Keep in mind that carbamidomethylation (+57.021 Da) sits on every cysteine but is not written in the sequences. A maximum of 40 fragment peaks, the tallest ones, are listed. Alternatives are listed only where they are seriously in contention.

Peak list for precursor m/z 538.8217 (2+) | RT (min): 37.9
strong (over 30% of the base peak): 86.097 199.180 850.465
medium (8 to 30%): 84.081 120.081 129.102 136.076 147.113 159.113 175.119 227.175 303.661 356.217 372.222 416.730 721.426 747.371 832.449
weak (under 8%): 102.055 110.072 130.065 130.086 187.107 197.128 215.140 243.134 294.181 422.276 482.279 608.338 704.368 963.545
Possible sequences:
- LLEIADKFK - almost certain
Chemical formula: C51H85N11O14 | Bond coverage: 7 of 8 | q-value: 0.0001 | Measured neutral mass: 1075.629 Da
Marked peaks:
ion	m/z
y1	147.113
y2	294.181
y3	422.276
y5	608.338
y6	721.426
y7	850.465
y8	963.545
y8++	482.279
b2	227.175
b3	356.217
y1-H2O	129.102
y1-NH3	130.086
y7-H2O	832.449
y7-H2O++	416.730
a2	199.180
int LE-CO	215.140
int LE	243.134
Imm-K-NH3	84.081
Imm-L/I	86.097
Imm-E	102.055
Imm-F	120.081

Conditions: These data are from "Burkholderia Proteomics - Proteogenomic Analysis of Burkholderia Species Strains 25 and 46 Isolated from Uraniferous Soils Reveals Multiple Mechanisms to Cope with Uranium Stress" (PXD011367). The biological material was derived from Burkholderia sp. H5.7(2011). The sample: strain: SRS-46; genome: SAMN08567954; material: cells; treatment: untreated (no uranium); dose: 0 µM uranium; time: 1 day; medium: 4 M medium with 0.04% yeast extract. Proteins were proteolysed with trypsin. MS used: Q Exactive.